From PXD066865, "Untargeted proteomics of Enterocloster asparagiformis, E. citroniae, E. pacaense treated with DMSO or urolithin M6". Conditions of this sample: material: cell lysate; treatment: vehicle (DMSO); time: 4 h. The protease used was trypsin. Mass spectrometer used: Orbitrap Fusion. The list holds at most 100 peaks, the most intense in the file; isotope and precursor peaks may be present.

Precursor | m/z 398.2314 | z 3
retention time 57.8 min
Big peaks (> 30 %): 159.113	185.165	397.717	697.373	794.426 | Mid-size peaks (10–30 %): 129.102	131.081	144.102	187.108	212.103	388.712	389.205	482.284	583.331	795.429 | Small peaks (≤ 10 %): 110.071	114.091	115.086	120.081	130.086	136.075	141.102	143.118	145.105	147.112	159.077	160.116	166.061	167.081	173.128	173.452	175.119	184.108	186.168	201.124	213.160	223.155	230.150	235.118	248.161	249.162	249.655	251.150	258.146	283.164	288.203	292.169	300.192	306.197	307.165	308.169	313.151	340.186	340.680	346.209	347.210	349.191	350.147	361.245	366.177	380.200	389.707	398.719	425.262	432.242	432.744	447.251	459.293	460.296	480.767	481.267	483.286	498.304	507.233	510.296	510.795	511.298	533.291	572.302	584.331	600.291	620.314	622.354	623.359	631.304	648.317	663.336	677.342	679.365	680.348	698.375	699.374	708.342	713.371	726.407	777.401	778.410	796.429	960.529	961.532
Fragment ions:
ion	m/z
a2	159.11
y7	794.43
y6	697.37
internal VI-CO	185.17
y5	583.33
b2	187.11
y7-NH3²⁺	389.21
y7-H2O²⁺	388.71
internal TG-CO	131.08
y4	482.28
y7 iso1	795.43
internal PN	212.10
internal VI	213.16
imm. H	110.07
internal TG	159.08
y8²⁺	447.25
y6-NH3	680.35
y1	175.12
y6 iso1	698.38
y6²⁺	349.19
y7 iso2	796.43
y3	425.26
y7-NH3	777.40
a2 iso1	160.12
y5 iso1	584.33
y6-H2O	679.37
b3	300.19
y2	288.20
internal HL	251.15
internal PN-CO	184.11
y7-NH3²⁺ iso1	389.71
internal PNTGHL	620.31
internal PNT	313.15
y5-H2O²⁺	283.16
y6 iso2	699.37
y6-H2O²⁺	340.19
y6-NH3²⁺	340.68
y5²⁺	292.17
y4 iso1	483.29
y7-NH3 iso1	778.41
internal VI-CO iso1	186.17
internal PNTGH	507.23
internal HL-CO	223.16
internal GHL	308.17
Interpretation: SVIVPNTGHLR
Match probability: 99%
Modifications: none
Chemical formula: C52H89N17O15
Calculated mass: 1191.6724 Da
Intensity explained: 64%
Bonds covered: 9 of 10
Neutral mass: 1191.672 Da
Residues the ladder does not order: S1-V2